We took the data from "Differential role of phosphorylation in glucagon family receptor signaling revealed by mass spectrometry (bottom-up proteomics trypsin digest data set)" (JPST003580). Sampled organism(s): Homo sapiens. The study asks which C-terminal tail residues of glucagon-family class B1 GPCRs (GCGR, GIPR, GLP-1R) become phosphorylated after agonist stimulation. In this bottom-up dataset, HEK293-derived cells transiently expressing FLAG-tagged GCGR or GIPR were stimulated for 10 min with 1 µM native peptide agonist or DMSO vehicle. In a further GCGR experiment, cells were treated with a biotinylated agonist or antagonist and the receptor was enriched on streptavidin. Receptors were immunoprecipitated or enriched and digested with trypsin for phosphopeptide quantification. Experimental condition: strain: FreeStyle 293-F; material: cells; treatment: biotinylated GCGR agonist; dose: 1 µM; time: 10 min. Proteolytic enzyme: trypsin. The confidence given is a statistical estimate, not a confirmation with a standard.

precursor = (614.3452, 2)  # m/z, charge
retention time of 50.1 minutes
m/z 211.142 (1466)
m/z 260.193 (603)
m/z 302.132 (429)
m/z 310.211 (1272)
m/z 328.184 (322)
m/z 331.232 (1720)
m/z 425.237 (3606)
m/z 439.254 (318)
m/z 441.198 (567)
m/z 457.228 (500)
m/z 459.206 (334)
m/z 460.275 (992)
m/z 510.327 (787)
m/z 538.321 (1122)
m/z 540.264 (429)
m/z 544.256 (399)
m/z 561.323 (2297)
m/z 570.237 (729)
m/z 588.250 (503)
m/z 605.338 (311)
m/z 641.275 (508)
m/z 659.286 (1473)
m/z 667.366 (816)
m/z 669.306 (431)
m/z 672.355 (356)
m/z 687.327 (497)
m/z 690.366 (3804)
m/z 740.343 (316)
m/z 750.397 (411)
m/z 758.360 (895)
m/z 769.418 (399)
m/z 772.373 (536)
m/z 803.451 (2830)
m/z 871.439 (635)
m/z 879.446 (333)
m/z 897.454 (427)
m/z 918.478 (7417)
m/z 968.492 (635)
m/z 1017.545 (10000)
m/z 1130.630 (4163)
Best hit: PLVDIETEALK
Estimated confidence: very high
PTMs: none
Calculated monoisotopic mass: 1226.6758 Da
Precursor mass error: +0.0 ppm
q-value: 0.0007
Source protein: Lipoamide acyltransferase component of branched-chain alpha-keto acid dehydrogenase complex, mitochondrial (DBT, P11182)
Position in protein: 134-144
Organism: Homo sapiens
Measured neutral mass: 1226.676 Da
What each peak is: y2+ 260.193, y3+ 331.232, y4+ 460.275, y5+ 561.323, y6+ 690.366, y7+ 803.451, y8+ 918.478, y9+ 1017.545, y10+ 1130.630, b2+ 211.142, b3+ 310.211, b4+ 425.237, b5+ 538.321, b6+ 667.366, b8+ 897.454, b9+ 968.492, y6-H2O+ 672.355, b7-H2O+ 750.397, b8-H2O+ 879.446, a5+ 510.327, p-H2O++ 605.338, internal TEA 302.132, internal LVD 328.184, internal VDIE 457.228, internal DIET 459.206